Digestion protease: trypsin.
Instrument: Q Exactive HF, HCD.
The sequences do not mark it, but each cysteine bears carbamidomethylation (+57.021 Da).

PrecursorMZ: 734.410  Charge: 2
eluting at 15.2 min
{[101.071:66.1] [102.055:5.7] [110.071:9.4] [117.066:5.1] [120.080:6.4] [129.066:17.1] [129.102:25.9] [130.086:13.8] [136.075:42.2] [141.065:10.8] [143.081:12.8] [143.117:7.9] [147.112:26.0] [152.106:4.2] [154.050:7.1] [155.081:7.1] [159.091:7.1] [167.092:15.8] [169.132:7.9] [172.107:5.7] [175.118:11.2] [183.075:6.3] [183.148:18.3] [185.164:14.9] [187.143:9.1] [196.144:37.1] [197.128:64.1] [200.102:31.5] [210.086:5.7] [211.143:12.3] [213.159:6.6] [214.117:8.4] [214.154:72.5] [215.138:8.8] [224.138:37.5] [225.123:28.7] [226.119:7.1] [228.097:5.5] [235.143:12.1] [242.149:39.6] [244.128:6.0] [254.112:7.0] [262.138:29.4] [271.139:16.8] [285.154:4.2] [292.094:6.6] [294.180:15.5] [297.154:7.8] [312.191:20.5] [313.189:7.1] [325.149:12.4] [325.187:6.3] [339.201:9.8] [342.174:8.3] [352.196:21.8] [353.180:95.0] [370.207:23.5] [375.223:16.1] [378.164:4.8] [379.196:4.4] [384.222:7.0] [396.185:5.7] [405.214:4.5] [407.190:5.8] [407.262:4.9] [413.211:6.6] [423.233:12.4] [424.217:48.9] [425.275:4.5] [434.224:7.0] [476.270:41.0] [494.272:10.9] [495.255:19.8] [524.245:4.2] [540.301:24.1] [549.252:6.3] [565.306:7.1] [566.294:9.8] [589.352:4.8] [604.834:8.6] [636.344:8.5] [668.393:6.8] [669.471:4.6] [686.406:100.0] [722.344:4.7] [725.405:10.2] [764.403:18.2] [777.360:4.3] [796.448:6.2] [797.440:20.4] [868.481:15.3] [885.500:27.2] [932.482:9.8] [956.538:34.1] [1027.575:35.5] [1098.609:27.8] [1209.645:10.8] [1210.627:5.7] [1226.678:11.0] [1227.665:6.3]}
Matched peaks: [(101.071, "a1"), (129.102, "y1-H2O"), (130.086, "y1-NH3"), (143.081, "AA internal"), (147.112, "y1"), (172.107, "QA-CO internal"), (183.148, "PI-CO internal"), (187.143, "IT-CO internal"), (197.128, "IT-H2O internal"), (200.102, "QA internal"), (211.143, "PI internal"), (214.117, "AAA internal"), (214.154, "a2"), (215.138, "IT internal"), (224.138, "b2-H2O"), (225.123, "b2-NH3"), (226.119, "QP internal"), (242.149, "b2"), (244.128, "y2-H2O"), (262.138, "y2"), (271.139, "QAA internal"), (285.154, "AAAA internal"), (294.180, "PIT-H2O internal"), (297.154, "AQP internal"), (312.191, "PIT internal"), (313.189, "LQA internal"), (339.201, "QPI internal"), (342.174, "QAAA internal"), (352.196, "b3-H2O"), (353.180, "b3-NH3"), (370.207, "b3"), (375.223, "y3"), (384.222, "LQAA internal"), (423.233, "b4-H2O"), (424.217, "b4-NH3"), (425.275, "PITL internal"), (476.270, "y4"), (494.272, "b5-H2O"), (495.255, "b5-NH3"), (540.301, "PITLD internal"), (565.306, "b6-H2O"), (566.294, "b6-NH3"), (589.352, "y5"), (604.834, "y12-H2O²⁺"), (636.344, "b7-H2O"), (668.393, "y6-H2O"), (686.406, "y6"), (725.405, "parent-H2O²⁺"), (764.403, "b8-H2O"), (796.448, "y7-H2O"), (797.440, "y7-NH3"), (868.481, "y8-NH3"), (885.500, "y8"), (956.538, "y9"), (1027.575, "y10"), (1098.609, "y11"), (1209.645, "y12-NH3"), (1226.678, "y12")]
Proposed peptide: QLQAAAAQPITLDK
ID confidence: 99%
Other possibilities: none close
PTMs: none
Formula: C64H110N18O21
Calculated mass: 1466.8093 Da
Backbone bonds with an ion: 11 of 13
Neutral mass: 1466.805 Da